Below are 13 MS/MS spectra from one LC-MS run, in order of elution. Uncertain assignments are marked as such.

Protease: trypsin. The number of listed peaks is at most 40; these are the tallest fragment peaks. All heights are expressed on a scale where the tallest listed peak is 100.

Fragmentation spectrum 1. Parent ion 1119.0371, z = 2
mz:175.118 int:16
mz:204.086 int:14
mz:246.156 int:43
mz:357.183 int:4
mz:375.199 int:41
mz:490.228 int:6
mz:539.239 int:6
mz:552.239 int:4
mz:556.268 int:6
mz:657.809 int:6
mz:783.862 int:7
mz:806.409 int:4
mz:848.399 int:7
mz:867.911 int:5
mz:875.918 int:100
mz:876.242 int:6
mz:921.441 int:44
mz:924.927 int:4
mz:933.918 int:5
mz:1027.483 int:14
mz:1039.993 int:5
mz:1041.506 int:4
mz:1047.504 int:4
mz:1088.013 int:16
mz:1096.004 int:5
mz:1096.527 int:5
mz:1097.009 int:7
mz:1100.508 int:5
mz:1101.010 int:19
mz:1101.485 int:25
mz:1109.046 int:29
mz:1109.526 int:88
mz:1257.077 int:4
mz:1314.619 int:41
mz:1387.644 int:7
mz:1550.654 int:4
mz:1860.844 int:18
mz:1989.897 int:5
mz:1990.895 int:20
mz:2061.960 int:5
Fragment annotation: 175.118 is y1, 246.156 is y2, 375.199 is y3, 490.228 is y4, 848.399 is y7, 1314.619 is y11, 657.809 is y11²⁺, 783.862 is y13²⁺, 875.918 is y15²⁺, 556.268 is b6, 806.409 is b8, 921.441 is b9, 1387.644 is b13, 1860.844 is b17, 1989.897 is b18, 357.183 is y3-H2O, 924.927 is y16-NH3²⁺, 539.239 is b6-NH3, 1109.046 is precursor-H2O²⁺, 1109.526 is precursor-NH3²⁺, 1990.895 is b18 13C
Interpretation: AANLDAIHDTVHEMARDEAR selected as M+2
Estimated confidence: near certain

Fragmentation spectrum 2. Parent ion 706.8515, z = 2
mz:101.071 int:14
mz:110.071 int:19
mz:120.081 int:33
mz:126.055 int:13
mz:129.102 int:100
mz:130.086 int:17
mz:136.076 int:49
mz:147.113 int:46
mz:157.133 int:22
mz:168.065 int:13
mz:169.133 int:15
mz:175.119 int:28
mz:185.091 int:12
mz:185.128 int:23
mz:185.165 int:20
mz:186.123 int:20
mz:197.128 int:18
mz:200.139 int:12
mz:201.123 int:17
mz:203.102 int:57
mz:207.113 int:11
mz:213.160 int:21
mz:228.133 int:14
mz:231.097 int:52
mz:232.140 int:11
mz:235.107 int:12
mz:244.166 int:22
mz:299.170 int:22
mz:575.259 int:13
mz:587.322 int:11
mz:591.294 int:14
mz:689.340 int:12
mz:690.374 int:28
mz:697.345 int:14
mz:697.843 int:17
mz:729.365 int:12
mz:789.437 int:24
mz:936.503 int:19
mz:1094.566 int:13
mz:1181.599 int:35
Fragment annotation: 147.113 is y1, 591.294 is y5, 690.374 is y6, 789.437 is y7, 936.503 is y8, 1094.566 is y10, 1181.599 is y11, 231.097 is b2, 129.102 is y1-H2O, 130.086 is y1-NH3, 203.102 is a2, 697.345 is precursor-H2O²⁺, 697.843 is precursor-NH3²⁺, 120.081 is imm. F
Interpretation: TESGTFVVEDTVK selected as M+1
Estimated confidence: near certain

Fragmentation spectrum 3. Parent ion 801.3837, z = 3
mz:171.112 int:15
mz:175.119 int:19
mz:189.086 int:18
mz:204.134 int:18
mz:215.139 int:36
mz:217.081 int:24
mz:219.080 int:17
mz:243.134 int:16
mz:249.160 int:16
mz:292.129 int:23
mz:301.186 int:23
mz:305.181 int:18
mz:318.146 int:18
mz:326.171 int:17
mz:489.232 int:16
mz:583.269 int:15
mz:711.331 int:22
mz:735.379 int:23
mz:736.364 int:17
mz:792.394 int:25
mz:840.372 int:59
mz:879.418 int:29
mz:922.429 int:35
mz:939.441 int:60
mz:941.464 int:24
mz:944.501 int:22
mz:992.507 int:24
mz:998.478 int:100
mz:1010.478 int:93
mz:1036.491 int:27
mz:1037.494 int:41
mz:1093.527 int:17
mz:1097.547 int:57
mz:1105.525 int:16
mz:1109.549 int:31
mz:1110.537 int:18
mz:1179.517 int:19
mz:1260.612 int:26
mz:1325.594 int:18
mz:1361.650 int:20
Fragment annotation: 204.134 is y2, 305.181 is y3, 583.269 is y5, 711.331 is y6, 840.372 is y7, 939.441 is y8, 1010.478 is y9, 1109.549 is y10, 217.081 is b2, 922.429 is b9, 1179.517 is b11, 189.086 is a2
Interpretation: SEYQAGKGTPC[+57.0215]LVAVEQDYTGK selected as M+1
Estimated confidence: near certain

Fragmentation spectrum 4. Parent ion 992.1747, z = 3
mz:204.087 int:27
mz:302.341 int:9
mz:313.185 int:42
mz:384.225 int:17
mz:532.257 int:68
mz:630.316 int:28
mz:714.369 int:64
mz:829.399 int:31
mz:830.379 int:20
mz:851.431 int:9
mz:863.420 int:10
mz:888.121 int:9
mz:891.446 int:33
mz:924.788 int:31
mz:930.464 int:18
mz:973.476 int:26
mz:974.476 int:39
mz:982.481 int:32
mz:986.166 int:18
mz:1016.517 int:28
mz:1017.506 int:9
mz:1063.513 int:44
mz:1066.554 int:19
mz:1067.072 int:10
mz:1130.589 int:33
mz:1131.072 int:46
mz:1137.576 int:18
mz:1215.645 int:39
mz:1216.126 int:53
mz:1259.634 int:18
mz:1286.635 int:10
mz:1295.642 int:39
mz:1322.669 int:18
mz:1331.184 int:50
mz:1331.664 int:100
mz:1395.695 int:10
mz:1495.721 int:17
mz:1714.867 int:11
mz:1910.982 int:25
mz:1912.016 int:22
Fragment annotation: 829.399 is y7, 1063.513 is y9, 532.257 is y9²⁺, 1259.634 is y11, 630.316 is y11²⁺, 1016.517 is y18²⁺, 1215.645 is y22²⁺, 1295.642 is y23²⁺, 1331.184 is y24²⁺, 930.464 is y25³⁺, 313.185 is b3, 384.225 is b4, 714.369 is b7, 1714.867 is b16, 1910.982 is b18, 1130.589 is b21²⁺, 1286.635 is y23-H2O²⁺, 1322.669 is y24-NH3²⁺, 986.166 is precursor-NH3³⁺
Interpretation: ALQAC[+57.0215]GLEVTSIRDVTPVPHN[+0.9840]GC[+57.0215]RPPK selected as M+1
Estimated confidence: likely

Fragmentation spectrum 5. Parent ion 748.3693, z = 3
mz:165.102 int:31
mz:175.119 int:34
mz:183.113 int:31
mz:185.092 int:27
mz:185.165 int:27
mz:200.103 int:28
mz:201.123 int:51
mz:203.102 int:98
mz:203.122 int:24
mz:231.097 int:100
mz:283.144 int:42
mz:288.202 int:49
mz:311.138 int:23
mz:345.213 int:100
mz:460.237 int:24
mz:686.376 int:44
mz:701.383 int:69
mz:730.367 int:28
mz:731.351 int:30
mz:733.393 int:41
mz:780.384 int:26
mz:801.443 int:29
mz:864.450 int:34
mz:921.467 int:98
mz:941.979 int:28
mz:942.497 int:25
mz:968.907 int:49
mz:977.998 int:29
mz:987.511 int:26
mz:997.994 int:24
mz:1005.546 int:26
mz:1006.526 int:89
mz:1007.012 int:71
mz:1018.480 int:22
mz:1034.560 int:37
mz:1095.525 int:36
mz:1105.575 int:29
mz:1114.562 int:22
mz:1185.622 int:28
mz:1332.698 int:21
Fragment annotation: 345.213 is y3, 460.237 is y4, 701.383 is y7, 864.450 is y8, 921.467 is y9, 1034.560 is y10, 1332.698 is y13, 941.979 is y18²⁺, 231.097 is b2, 997.994 is y19-NH3²⁺, 203.102 is a2
Interpretation: TEESDGYKAVQLGYGAIDPTK selected as M+1
Estimated confidence: very likely

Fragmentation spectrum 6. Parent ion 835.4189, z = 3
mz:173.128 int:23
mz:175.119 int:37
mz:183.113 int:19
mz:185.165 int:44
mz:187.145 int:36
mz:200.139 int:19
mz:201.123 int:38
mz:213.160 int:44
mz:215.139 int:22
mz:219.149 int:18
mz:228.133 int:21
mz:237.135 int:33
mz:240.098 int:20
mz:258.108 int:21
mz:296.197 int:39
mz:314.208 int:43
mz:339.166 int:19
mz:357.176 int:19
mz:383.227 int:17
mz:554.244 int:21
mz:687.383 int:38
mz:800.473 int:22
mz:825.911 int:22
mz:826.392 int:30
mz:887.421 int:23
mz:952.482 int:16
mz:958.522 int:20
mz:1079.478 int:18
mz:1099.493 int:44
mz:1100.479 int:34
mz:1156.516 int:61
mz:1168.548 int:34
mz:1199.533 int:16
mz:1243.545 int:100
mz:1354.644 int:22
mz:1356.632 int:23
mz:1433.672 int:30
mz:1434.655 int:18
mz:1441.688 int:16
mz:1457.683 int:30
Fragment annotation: 175.119 is y1, 687.383 is y6, 800.473 is y7, 958.522 is y9
Interpretation: YKDNIYYTAPGASTSAIGINIDR selected as M+1
Estimated confidence: toss-up
Runners-up: YKDN[+0.9840]IYYTAPGASTSAIGINIDR - long shot

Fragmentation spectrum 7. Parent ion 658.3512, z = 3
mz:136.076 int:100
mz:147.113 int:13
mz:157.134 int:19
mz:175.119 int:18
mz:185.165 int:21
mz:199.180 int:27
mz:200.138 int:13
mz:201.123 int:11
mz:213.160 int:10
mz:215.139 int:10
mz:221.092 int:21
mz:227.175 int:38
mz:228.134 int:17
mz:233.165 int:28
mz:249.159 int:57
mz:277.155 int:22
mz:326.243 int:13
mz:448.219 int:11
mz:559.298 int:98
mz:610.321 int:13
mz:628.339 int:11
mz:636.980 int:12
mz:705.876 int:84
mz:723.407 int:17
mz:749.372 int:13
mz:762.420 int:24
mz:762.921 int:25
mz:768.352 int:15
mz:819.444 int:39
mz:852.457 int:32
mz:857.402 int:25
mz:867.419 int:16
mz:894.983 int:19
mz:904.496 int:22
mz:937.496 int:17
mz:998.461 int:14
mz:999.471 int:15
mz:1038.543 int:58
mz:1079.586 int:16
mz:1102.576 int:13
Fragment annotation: 175.119 is y1, 559.298 is y4, 705.876 is y12²⁺, 762.420 is y13²⁺, 819.444 is y14²⁺, 904.496 is y16²⁺, 221.092 is b2, 448.219 is b4, 200.138 is internal LN-CO, 228.134 is internal LN, 136.076 is imm. Y, 762.921 is y13²⁺ 13C
Interpretation: YGLNIGVVRPEVDPTWR selected as M+2
Estimated confidence: near certain

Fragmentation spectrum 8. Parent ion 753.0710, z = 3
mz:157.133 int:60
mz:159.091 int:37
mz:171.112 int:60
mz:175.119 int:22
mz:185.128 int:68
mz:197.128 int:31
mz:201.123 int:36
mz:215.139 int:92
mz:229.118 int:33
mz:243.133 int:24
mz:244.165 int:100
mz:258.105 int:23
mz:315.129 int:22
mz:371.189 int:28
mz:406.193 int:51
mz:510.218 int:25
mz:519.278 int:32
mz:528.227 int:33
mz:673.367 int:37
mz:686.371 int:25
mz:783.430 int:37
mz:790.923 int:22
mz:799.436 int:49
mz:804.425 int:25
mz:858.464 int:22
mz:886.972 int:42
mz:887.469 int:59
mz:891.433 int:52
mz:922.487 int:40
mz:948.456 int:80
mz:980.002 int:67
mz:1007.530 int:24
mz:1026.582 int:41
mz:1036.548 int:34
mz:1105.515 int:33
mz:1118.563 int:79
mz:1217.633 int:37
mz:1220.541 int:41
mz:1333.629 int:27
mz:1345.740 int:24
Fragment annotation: 175.119 is y1, 891.433 is y8, 948.456 is y9, 1118.563 is y11, 1217.633 is y12, 673.367 is y13²⁺, 980.002 is y20²⁺, 1036.548 is y21²⁺, 185.128 is b2, 157.133 is a2, 315.129 is internal AGAD
Interpretation: ALIEAGADAVKVGIGPGSIC[+57.0215]TTR selected as M+1
Estimated confidence: very likely

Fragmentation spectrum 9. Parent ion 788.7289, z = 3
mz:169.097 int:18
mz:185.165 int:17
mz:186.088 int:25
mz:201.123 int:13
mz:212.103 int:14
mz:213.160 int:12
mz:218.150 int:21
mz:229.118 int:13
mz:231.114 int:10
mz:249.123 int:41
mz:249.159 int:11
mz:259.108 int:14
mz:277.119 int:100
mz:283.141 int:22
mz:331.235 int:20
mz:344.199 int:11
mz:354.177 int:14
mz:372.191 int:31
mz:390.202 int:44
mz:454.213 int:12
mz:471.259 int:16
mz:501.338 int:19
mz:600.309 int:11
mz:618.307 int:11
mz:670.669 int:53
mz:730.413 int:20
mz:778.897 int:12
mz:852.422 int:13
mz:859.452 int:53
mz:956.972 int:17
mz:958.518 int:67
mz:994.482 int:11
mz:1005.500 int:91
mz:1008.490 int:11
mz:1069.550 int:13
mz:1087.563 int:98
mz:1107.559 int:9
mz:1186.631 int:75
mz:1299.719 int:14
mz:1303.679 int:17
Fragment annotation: 454.213 is y3, 956.972 is y18²⁺, 1005.500 is y19²⁺, 186.088 is b2, 283.141 is b3, 354.177 is b4
Interpretation: ANPAPPLGPALGSHGVNIMDFC[+57.0215]K selected as M+1
Estimated confidence: toss-up

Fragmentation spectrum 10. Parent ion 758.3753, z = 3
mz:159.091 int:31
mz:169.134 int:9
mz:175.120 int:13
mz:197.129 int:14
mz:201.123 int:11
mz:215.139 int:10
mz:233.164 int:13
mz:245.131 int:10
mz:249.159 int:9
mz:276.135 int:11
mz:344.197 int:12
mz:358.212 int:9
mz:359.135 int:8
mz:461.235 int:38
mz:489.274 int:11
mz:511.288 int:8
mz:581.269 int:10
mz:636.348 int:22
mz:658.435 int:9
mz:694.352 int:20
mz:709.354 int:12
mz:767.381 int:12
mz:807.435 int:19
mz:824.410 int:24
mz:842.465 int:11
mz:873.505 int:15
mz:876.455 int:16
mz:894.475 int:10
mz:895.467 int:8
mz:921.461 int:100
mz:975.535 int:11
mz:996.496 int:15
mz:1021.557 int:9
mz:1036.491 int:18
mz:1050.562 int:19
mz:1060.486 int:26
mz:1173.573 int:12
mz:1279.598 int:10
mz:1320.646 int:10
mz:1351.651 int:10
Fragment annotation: 175.120 is y1, 489.274 is y4, 636.348 is y5, 767.381 is y6, 824.410 is y7, 921.461 is y8, 461.235 is y8²⁺, 1036.491 is y9, 1279.598 is y11, 581.269 is b6, 694.352 is b7, 807.435 is b8, 894.475 is b9, 1050.562 is b11, 1351.651 is b13, 876.455 is b9-H2O, 975.535 is b10-H2O, 201.123 is internal IS, 359.135 is internal GWD, 159.091 is imm. W
Interpretation: ESGHIGIISVGWDPGMFSLNR selected as M+1
Estimated confidence: near certain

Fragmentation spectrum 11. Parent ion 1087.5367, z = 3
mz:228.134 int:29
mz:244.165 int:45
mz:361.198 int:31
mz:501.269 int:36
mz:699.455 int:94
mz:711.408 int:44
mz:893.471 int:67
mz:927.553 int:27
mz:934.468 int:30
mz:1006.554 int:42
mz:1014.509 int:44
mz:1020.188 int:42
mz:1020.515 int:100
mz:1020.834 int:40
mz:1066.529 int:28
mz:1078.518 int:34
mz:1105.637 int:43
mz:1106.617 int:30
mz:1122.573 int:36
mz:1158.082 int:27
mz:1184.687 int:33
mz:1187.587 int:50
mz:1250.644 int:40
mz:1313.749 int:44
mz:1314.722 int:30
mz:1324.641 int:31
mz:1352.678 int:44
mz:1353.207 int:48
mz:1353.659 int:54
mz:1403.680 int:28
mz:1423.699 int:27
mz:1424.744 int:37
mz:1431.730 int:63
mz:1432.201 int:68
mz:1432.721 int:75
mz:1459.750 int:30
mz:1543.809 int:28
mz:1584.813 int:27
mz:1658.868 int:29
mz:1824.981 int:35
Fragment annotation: 699.455 is y6, 927.553 is y8, 1184.687 is y11, 1313.749 is y12, 1658.868 is y15, 1122.573 is y20²⁺, 1158.082 is y21²⁺, 1324.641 is y24²⁺, 1403.680 is y26²⁺, 1432.201 is y27²⁺, 1423.699 is y27-NH3²⁺
Interpretation: NSPVGTGFN[+0.9840]AANGEWVDMVESGIIDPVKVTR
Estimated confidence: likely

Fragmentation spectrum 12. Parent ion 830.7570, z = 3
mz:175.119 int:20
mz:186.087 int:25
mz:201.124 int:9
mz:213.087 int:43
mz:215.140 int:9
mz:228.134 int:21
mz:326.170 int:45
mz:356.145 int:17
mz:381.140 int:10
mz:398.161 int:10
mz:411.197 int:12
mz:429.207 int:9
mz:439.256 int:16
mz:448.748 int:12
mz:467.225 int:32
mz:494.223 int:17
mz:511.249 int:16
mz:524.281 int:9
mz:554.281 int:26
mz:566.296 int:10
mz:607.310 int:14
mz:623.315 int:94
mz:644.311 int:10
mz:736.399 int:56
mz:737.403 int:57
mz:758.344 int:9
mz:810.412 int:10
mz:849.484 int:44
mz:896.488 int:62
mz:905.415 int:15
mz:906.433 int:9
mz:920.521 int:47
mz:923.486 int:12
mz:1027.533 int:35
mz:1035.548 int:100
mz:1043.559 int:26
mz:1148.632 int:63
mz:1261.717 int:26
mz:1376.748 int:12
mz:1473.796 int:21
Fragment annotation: 896.488 is y7, 448.748 is y7²⁺, 1043.559 is y8, 228.134 is b2, 429.207 is b4, 923.486 is b9, 411.197 is b4-H2O, 524.281 is b5-H2O
Interpretation: VQNSIPLNGFDNFFPTYQFLK selected as M+1
Estimated confidence: very likely

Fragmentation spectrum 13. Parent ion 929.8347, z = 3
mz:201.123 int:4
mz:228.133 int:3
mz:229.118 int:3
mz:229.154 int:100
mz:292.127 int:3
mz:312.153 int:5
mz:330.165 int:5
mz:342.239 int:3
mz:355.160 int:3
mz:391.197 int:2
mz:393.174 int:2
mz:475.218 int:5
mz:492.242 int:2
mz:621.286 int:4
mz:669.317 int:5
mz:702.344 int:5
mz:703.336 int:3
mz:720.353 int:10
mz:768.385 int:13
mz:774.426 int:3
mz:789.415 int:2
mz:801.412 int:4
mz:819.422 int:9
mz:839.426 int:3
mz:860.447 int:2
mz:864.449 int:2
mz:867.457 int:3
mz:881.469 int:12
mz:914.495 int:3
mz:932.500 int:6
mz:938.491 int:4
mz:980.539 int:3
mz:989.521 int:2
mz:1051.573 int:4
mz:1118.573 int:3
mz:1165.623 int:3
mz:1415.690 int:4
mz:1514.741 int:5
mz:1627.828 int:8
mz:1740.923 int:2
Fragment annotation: 229.154 is y2, 342.239 is y3, 229.118 is b2, 330.165 is b3, 621.286 is b5, 720.353 is b6, 819.422 is b7, 932.500 is b8, 989.521 is b9, 1118.573 is b10, 312.153 is b3-H2O, 475.218 is b4-H2O, 702.344 is b6-H2O, 801.412 is b7-H2O, 914.495 is b8-H2O, 201.123 is a2, 228.133 is internal QV, 292.127 is internal YQ, 355.160 is internal PEQ, 391.197 is internal YQV, 393.174 is internal TYQ, 492.242 is internal TYQV
Interpretation: DLTYQVVLGEYNLAVKEGPEQVIPI
Estimated confidence: very likely